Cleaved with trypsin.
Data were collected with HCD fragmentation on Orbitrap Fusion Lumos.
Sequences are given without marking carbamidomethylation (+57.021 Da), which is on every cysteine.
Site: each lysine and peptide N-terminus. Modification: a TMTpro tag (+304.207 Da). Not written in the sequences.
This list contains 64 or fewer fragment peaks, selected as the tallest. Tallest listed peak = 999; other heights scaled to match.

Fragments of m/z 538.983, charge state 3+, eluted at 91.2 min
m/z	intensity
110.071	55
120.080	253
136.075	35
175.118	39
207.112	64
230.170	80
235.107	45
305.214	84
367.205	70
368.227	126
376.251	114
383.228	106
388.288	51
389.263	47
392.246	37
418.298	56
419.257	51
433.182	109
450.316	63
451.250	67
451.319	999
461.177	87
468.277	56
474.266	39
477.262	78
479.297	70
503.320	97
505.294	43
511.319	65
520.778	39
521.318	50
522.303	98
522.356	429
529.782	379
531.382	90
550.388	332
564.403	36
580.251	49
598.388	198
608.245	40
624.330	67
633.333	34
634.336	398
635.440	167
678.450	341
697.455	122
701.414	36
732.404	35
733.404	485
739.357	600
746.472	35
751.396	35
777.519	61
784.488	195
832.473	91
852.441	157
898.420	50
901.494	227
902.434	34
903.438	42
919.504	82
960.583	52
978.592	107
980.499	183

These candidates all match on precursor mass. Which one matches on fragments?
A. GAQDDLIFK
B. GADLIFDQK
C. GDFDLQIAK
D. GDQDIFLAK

C, sequence GDFDLQIAK. Matches (b and y ions) = 2 for A, 1 for B, 8 for C and 5 for D.

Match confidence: 99%
Fragment ions: 120.080 is imm. F, 305.214 is cleaved tag, 451.319 is y1, 477.262 is b2, 522.356 is y2, 624.330 is b3, 635.440 is y3, 739.357 is b4, 746.472 is y4-NH3, 852.441 is b5, 980.499 is b6